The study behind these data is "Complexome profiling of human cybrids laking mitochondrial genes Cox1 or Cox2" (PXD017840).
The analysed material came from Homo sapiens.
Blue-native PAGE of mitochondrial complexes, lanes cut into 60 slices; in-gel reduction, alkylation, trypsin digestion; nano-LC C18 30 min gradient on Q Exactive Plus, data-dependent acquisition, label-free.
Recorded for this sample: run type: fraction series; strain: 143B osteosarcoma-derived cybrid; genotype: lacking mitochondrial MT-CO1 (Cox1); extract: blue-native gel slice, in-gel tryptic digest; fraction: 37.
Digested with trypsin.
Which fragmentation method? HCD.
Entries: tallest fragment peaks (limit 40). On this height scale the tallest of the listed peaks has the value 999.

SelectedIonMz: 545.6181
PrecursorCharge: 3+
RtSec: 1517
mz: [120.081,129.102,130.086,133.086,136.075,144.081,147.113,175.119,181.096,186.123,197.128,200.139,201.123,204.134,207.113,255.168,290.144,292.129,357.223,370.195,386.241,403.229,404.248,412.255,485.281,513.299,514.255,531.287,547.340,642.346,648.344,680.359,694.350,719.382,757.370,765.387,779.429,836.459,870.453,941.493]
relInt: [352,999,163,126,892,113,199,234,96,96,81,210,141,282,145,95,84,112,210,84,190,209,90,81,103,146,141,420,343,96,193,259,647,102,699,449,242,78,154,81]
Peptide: KLEAAEDIAYQLS(fo)R (90%)
Modified residues: formylation on S13; Error: +0.8 ppm; Explained intensity: 46%; Cleavages seen: 9 of 13; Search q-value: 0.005; From protein: Prohibitin 1 (PHB1, P35232); Protein positions: 240-253; Taxon: Homo sapiens; Order not fixed by the main ion series: K1-A5
Fragment assignments: 136.075 is imm(Y); 175.119 is y1+; 290.144 is y2+; 292.129 is YQ internal; 403.229 is y3+; 513.299 is b5+; 514.255 is y4-NH3+; 531.287 is y4+; 642.346 is b6+; 694.350 is y5+; 757.370 is b7+; 765.387 is y6+; 870.453 is b8+; 941.493 is b9+